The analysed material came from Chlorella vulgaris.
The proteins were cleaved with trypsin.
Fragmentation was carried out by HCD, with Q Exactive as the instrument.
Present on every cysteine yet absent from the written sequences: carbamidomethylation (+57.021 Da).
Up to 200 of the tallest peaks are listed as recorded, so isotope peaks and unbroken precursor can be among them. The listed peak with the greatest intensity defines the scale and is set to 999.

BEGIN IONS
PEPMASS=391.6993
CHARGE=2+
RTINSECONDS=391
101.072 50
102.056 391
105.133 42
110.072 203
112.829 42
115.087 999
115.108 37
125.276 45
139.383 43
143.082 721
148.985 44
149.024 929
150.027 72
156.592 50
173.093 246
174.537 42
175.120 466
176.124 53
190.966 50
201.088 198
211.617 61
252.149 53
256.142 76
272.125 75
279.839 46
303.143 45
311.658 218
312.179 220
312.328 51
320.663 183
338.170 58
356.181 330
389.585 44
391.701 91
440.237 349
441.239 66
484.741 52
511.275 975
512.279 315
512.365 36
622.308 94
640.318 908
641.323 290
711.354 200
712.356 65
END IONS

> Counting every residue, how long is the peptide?
Peptide length = 7 residues.

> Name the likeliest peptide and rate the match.
1. AAEAQHR, probability 99%

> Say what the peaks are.
immonium Q = 101.072; immonium E = 102.056; immonium H = 110.072; a2 = 115.087; b2 = 143.082; int(AE-CO) = 173.093; y1 = 175.120; y1 13C = 176.124; int(AE) = 201.088; y4^2 = 256.142; b3 = 272.125; y5-H2O^2 = 311.658; y2 = 312.179; y5^2 = 320.663; y6^2 = 356.181; p^2 = 391.701; y3 = 440.237; y3 13C = 441.239; y4 = 511.275; y4 13C = 512.279; y5-H2O = 622.308; y5 = 640.318; y5 13C = 641.323; y6 = 711.354; y6 13C = 712.356

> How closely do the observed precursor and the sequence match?
The calculated m/z comes out at 391.6988, for an error of +1.2 ppm.

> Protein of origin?
Antifreeze protein (hiC12, Q9SLP7), residues 66 to 72 (other genes whose proteins hold it: 1).

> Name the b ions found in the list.
b2 and b3.

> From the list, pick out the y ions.
y1, y2, y3, y4, y5 and y6.